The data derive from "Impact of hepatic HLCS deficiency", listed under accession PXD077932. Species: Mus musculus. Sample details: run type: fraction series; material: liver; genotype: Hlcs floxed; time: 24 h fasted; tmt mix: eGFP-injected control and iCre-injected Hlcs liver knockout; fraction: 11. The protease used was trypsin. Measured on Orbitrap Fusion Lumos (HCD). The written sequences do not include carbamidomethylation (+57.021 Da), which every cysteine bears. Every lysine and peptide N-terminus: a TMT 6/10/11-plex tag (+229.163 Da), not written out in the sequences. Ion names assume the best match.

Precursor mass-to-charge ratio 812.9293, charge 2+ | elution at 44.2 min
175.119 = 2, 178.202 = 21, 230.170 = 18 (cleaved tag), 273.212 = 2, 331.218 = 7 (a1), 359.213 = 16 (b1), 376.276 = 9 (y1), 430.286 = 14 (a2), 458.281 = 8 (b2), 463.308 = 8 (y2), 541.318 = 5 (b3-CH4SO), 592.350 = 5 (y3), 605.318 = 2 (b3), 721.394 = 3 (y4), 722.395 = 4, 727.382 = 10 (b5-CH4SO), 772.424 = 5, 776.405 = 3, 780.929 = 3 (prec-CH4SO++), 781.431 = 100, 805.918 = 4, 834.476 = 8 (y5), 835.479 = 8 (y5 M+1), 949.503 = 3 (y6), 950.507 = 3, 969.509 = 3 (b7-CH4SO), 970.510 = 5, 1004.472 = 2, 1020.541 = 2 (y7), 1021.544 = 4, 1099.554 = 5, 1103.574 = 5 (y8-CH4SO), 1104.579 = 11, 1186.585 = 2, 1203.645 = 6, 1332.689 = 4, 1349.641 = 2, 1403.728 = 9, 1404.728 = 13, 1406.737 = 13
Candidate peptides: {"EVM[Oxidation]ADLEESK": 0.99}
Mods: oxidation on M3; Molecular formula: C63[13C]8H119N13[15N]2O25S; Cleavages seen: 9 of 9; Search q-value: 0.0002; Protein: AMP deaminase 2 (Ampd2, Q9DBT5); Protein positions: 470-479; Taxon: Mus musculus; Observed mass: 1623.844 Da; Residues the ladder does not order: none